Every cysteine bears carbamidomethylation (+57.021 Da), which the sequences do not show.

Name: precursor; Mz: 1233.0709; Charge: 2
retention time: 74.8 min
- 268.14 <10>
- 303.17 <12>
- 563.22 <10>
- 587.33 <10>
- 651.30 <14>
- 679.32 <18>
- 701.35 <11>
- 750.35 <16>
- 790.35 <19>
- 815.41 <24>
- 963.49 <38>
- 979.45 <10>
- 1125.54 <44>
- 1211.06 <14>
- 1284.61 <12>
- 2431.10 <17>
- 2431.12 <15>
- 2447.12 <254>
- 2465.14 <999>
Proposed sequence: VNFFGNAGNNFGTYFNNGNIQR
Assignment confidence: very likely
Chemical formula: C110H153N33O33
Share of listed intensity explained: 74%
Bond coverage: 7 of 21
Source protein: Outer membrane receptor for ferrienterochelin and colicins (SAMN05444388_103236, A0A1M5KW87)
Observed mass: 2464.127 Da
Residues whose order the peaks leave open: V1-F4, G5-N6, G8-T13, Y14-F15, G18-I20, Q21-R22
Interpreted peaks: y2 = 303.17, y5 = 587.33, b6 = 679.32, b7 = 750.35, b8-NH3 = 790.35, y7 = 815.41, y18++ = 979.45, y9 = 1125.54, precursor = 2465.14

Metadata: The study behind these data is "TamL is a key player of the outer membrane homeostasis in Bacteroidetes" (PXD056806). Sample origin: Flavobacterium johnsoniae. Experimental condition: medium: CYE medium. The enzyme used for digestion was trypsin. Spectra were acquired on timsTOF Pro.